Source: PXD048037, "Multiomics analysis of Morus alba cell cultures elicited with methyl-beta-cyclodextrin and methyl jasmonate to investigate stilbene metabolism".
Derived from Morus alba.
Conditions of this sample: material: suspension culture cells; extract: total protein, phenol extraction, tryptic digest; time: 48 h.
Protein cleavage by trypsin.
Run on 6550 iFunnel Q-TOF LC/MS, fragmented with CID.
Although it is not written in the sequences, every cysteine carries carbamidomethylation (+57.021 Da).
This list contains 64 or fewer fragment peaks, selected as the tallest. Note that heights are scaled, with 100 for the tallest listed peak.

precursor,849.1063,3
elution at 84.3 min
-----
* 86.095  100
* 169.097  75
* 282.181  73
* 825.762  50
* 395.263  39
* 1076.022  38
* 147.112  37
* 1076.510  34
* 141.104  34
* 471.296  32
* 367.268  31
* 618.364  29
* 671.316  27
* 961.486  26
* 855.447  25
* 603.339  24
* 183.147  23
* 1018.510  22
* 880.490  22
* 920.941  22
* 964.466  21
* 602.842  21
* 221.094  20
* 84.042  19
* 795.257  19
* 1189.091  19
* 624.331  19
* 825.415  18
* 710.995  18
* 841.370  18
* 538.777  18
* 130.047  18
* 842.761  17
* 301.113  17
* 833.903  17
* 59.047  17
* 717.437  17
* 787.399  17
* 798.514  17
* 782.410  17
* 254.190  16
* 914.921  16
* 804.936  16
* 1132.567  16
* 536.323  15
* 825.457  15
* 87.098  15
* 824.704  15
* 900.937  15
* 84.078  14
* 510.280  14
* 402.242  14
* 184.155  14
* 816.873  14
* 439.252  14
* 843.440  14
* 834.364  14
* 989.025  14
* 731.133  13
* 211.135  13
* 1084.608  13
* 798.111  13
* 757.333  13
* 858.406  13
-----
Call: APLIDNPDFKDDPNLYVFPNLK [99%]
Molecular formula: C119H177N27O35
Explained intensity: 55%
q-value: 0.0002
Protein match: Calreticulin (L484_004111, W9RAX3)
Measured neutral mass: 2544.297 Da
Order not fixed by the main ion series: A1-P2, P7-D8, F9-D12, P13-L15, P19-L21
Fragment assignments: 147.112: y1; 471.296: y4; 618.364: y5; 717.437: y6; 880.490: y7; 602.842: y10(2+); 855.447: y14(2+); 961.486: y16(2+); 1018.510: y17(2+); 1076.022: y18(2+); 1132.567: y19(2+); 1189.091: y20(2+); 169.097: b2; 282.181: b3; 395.263: b4; 624.331: b6; 671.316: b12(2+); 964.466: b17(2+); 141.104: a2; 254.190: a3; 367.268: a4; 843.440: prec-NH3(3+); 439.252: PLID internal; 86.095: immonium L/I; 87.098: immonium L/I M+1; 603.339: y10(2+) M+1